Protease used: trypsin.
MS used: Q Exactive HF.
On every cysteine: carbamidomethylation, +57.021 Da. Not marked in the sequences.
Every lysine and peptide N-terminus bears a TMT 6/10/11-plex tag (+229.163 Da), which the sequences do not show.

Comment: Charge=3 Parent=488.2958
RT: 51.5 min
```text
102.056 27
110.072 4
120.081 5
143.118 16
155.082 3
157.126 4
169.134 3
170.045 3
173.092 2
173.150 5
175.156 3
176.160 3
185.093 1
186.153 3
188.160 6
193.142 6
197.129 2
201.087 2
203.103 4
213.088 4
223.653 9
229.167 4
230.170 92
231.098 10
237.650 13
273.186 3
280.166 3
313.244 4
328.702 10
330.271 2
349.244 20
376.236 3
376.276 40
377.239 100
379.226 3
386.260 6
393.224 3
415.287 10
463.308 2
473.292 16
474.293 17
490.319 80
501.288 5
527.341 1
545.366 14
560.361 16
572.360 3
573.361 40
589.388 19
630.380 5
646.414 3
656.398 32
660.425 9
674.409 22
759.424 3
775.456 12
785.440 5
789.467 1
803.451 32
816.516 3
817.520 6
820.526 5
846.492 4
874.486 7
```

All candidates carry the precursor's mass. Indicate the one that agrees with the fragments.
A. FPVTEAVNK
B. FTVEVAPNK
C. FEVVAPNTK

Which one? A, FPVTEAVNK.

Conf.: very strong, 99%
Ion assignments: 376.276: y1+; 490.319: y2+; 589.388: y3+; 660.425: y4+; 789.467: y5+; 377.239: b1+; 474.293: b2+; 573.361: b3+; 674.409: b4+; 803.451: b5+; 874.486: b6+; 473.292: y2-NH3+; 572.360: y3-NH3+; 656.398: b4-H2O+; 785.440: b5-H2O+; 349.244: a1+; 545.366: a3+; 646.414: a4+; 775.456: a5+; 846.492: a6+; 169.134: int(PV-CO); 173.092: int(EA-CO); 197.129: int(PV); 201.087: int(EA); 203.103: int(TE-CO); 213.088: int(TE-H2O); 231.098: int(TE); 102.056: immonium E; 120.081: immonium F; 230.170: cleaved tag